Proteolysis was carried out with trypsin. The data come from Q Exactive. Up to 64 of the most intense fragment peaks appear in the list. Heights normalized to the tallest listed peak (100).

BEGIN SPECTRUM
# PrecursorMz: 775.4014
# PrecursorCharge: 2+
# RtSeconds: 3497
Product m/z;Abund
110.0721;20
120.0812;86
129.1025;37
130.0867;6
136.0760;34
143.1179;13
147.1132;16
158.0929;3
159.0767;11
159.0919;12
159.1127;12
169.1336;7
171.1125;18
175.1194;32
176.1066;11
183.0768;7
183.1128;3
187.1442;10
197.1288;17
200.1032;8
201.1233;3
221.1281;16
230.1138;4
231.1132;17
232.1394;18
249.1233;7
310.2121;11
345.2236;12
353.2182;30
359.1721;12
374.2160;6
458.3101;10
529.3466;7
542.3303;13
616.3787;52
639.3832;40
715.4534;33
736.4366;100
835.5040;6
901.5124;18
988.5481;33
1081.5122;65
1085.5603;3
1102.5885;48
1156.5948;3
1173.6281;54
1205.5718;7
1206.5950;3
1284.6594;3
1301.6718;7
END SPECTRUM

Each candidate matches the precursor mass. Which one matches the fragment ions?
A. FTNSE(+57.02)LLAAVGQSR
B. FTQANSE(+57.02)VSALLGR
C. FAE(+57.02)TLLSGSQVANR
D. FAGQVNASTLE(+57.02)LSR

(B)

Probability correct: 90%
Fragment annotation: imm(F) 120.08, y11 1173.63, y6 616.38, y10 1102.59, y9 988.55, y7 715.45, y1 175.12, y2 232.14, int(LG) 171.11, y8 901.51, b2-H2O 231.11, a2 221.13, int(LG-CO) 143.12, y3 345.22, b3-H2O 359.17, int(SA) 159.08, y4 458.31, int(QA) 200.10, y12 1301.67, b11 1205.57, b2 249.12, y5 529.35, int(TQ) 230.11, y10-NH3 1085.56, y11-NH3 1156.59, y1-NH3 158.09, y12-NH3 1284.66